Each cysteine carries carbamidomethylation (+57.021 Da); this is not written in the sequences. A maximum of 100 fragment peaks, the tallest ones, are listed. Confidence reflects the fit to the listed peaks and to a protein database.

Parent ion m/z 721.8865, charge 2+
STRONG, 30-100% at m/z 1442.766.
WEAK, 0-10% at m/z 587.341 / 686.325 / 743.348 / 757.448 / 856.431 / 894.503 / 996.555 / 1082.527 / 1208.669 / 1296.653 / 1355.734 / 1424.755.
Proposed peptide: SFGGVTHGLPEK(+86.04)K [0.90]
Precursor mass error: +1.3 ppm
Intensity explained: 97%
Backbone bonds with an ion: 8 of 12
Protein: Very long-chain specific acyl-CoA dehydrogenase, mitochondrial (Acadvl, P50544)
Location: 288-300
Neutral mass: 1441.758 Da
Order taken from the database: G3-T6, P10-E11
Peak annotations:
y4	587.341
b7	686.325
b8	743.348
y6	757.448
b9	856.431
y7	894.503
b11	1082.527
y11	1208.669
b12	1296.653
y12	1355.734
p	1442.766

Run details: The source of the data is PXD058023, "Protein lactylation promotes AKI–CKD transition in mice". Sample origin: Mus musculus. Experimental condition: material: kidney. Cleaved with trypsin. What were the spectra measured on? timsTOF Pro. Fragment peaks have been charge-reduced to 1+ wherever their charge could be determined.